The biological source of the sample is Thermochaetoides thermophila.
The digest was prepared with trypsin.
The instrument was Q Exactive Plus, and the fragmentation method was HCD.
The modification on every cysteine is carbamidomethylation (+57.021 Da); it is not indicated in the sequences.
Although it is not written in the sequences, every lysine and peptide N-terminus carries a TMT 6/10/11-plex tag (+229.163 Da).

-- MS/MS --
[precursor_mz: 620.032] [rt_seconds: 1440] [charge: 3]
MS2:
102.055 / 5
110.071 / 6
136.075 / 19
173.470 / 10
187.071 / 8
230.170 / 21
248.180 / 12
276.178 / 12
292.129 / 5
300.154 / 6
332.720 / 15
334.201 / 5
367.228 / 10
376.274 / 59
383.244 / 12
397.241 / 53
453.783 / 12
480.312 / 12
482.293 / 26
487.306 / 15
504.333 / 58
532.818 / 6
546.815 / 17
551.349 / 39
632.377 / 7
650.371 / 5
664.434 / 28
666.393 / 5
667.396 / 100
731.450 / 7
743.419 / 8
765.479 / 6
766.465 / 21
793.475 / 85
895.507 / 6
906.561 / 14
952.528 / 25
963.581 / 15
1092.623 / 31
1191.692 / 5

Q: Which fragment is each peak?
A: 376.27 = y1; 504.33 = y2; 667.40 = y3; 334.20 = y3++; 766.47 = y4; 895.51 = y5; 952.53 = y6; 367.23 = b1; 480.31 = b2; 551.35 = b3; 276.18 = b3++; 664.43 = b4; 332.72 = b4++; 793.48 = b5; 397.24 = b5++; 906.56 = b6; 453.78 = b6++; 963.58 = b7; 482.29 = b7++; 1092.62 = b8; 546.82 = b8++; 1191.69 = b9; 487.31 = y2-NH3; 650.37 = y3-NH3; 765.48 = a5; 187.07 = int(GE); 292.13 = int(YQ); 300.15 = int(EIG); 102.06 = imm. E; 110.07 = imm. H; 136.08 = imm. Y; 230.17 = whole tag

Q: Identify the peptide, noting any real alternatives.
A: HLALEIGEVYQK
Certainty: confident, 99%

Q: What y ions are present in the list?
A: y1, y2, y3, y4, y5 and y6.

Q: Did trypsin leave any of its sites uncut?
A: Zero missed sites.

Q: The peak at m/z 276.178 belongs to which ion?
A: The peak at m/z 276.178 is assigned to b3++, which represents the first 3 residues (HLA), charge 2+.